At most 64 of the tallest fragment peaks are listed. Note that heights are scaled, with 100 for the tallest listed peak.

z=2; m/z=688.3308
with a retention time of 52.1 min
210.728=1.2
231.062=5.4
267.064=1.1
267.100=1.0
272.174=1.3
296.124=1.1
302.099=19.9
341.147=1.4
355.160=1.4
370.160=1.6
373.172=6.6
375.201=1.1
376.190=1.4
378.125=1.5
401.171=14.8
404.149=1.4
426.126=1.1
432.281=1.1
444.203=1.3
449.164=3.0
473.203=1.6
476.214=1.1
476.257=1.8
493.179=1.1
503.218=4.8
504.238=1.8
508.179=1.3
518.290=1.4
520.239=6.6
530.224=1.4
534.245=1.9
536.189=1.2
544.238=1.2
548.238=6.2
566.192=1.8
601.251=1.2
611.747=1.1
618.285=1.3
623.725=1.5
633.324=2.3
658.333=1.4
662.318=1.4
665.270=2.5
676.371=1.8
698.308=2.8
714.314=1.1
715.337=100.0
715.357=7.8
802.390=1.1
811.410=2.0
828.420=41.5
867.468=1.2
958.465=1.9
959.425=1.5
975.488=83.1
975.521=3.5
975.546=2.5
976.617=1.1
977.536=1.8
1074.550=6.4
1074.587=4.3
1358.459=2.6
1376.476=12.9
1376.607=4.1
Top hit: DDAVFLPNEAER
Conf.: high, 99%
Mods: none | Formula: C59H90N16O22 | Monoisotopic mass: 1374.6416 Da | Backbone bonds with an ion: 8 of 11
Interpreted peaks:
210.728=1.2 "?"
231.062=5.4 "b2"
267.064=1.1 "?"
267.100=1.0 "?"
272.174=1.3 "?"
296.124=1.1 "?"
302.099=19.9 "b3"
341.147=1.4 "PNE internal"
355.160=1.4 "?"
370.160=1.6 "?"
373.172=6.6 "a4"
375.201=1.1 "y3"
376.190=1.4 "?"
378.125=1.5 "?"
401.171=14.8 "b4"
404.149=1.4 "?"
426.126=1.1 "?"
432.281=1.1 "?"
444.203=1.3 "?"
449.164=3.0 "?"
473.203=1.6 "?"
476.214=1.1 "?"
476.257=1.8 "?"
493.179=1.1 "?"
503.218=4.8 "?"
504.238=1.8 "y4"
508.179=1.3 "?"
518.290=1.4 "?"
520.239=6.6 "a5"
530.224=1.4 "b5-H2O"
534.245=1.9 "?"
536.189=1.2 "?"
544.238=1.2 "?"
548.238=6.2 "b5"
566.192=1.8 "?"
601.251=1.2 "y5-NH3"
611.747=1.1 "?"
618.285=1.3 "y5"
623.725=1.5 "?"
633.324=2.3 "?"
658.333=1.4 "?"
662.318=1.4 "?"
665.270=2.5 "?"
676.371=1.8 "?"
698.308=2.8 "y6-NH3"
714.314=1.1 "?"
715.337=100.0 "y6"
715.357=7.8 "?"
802.390=1.1 "?"
811.410=2.0 "y7-NH3"
828.420=41.5 "y7"
867.468=1.2 "?"
958.465=1.9 "y8-NH3"
959.425=1.5 "?"
975.488=83.1 "y8"
975.521=3.5 "?"
975.546=2.5 "?"
976.617=1.1 "?"
977.536=1.8 "?"
1074.550=6.4 "y9"
1074.587=4.3 "?"
1358.459=2.6 "?"
1376.476=12.9 "?"
1376.607=4.1 "?"

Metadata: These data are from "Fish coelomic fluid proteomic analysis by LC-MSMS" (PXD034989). Digestion enzyme: trypsin. Acquisition instrument: timsTOF Pro.